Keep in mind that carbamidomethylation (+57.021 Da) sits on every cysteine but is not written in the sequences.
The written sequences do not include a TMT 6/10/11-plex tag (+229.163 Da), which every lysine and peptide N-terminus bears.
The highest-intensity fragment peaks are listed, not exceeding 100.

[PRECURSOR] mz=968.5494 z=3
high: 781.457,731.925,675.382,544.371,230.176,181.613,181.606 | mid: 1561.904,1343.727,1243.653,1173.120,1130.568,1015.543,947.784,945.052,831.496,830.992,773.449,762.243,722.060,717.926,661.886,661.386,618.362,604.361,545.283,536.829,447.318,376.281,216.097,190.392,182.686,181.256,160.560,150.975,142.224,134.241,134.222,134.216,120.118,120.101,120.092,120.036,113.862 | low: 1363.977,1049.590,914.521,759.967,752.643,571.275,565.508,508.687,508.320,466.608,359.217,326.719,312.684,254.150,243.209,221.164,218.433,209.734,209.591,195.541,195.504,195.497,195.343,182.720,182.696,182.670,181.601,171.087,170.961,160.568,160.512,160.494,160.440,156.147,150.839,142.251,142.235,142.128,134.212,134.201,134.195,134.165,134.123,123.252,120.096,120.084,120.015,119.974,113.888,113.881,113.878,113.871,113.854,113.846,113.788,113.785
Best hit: EADKLGYNLVVLDS(fo)QNNPAK
Match confidence: very likely
Competing matches: -
Mods: formylation on S14
Molecular formula: C120[13C]12H214N29[15N]3O40
Mass error: +8.8 ppm
Intensity explained: 30%
Bond coverage: 14 of 19
Species: Escherichia coli
Labelled peaks: 359.217 -> b1 | 376.281 -> y1 | 447.318 -> y2 | 508.320 -> b5++ | 536.829 -> b6++ | 544.371 -> y3 | 545.283 -> b3 | 618.362 -> b7++ | 675.382 -> b8++ | 731.925 -> b9++ | 781.457 -> b10++ | 830.992 -> b11++ | 945.052 -> b13++ | 1015.543 -> y7 | 1130.568 -> y8 | 1243.653 -> y9 | 1561.904 -> b10

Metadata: The sample under study is from Escherichia coli. The sample: strain: DH5-alpha; material: cell lysate digest; medium: LB broth. Enzymatic digestion was performed using trypsin. How were the spectra acquired? On Orbitrap Fusion, using HCD.